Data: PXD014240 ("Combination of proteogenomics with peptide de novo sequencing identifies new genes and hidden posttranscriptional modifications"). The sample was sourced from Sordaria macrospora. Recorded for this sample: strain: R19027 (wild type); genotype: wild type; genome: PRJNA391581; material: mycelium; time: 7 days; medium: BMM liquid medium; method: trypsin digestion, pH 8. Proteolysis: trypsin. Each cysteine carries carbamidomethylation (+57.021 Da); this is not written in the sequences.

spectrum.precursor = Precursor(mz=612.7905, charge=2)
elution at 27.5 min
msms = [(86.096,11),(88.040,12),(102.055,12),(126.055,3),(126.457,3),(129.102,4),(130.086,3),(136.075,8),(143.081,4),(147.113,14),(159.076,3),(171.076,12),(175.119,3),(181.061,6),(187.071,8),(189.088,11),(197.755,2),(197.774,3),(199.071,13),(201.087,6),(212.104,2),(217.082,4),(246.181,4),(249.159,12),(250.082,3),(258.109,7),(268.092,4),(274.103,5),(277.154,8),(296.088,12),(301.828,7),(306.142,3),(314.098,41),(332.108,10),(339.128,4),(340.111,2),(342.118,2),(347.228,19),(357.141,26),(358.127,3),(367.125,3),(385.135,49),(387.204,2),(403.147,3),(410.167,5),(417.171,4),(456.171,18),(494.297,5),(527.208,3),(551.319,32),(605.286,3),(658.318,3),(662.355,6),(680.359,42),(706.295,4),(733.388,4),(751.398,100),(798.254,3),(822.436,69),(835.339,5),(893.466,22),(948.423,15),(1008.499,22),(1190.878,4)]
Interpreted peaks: 147.113 (y1); 246.181 (y2); 347.228 (y3); 494.297 (y4); 551.319 (y5); 680.359 (y6); 751.398 (y7); 822.436 (y8); 893.466 (y9); 1008.499 (y10); 217.082 (b2); 332.108 (b3); 403.147 (b4); 129.102 (y1-18); 130.086 (y1-17); 662.355 (y6-18); 733.388 (y7-18); 199.071 (b2-18); 314.098 (b3-18); 385.135 (b4-18); 456.171 (b5-18); 527.208 (b6-18); 102.055 (a1); 189.088 (a2); 143.081 (int AA); 159.076 (int DA-28); 187.071 (int DA); 201.087 (int AE); 258.109 (int DAA); 274.103 (int SDA); 306.142 (int GFT); 88.040 (immonium D)
Proposed sequence: ESDAAAEGFTVK
Confidence in the match: 99%
Modifications: none; Molecular formula: C52H81N13O21; Calculated mass: 1223.5670 Da; Precursor error: -0.4 ppm; Share of listed intensity explained: 75%; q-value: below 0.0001; From protein: Apopolysialoglycoprotein (SMACR_05449, A0A8S8ZNN6); Organism: Sordaria macrospora; Stretches of unproven order: E1-S2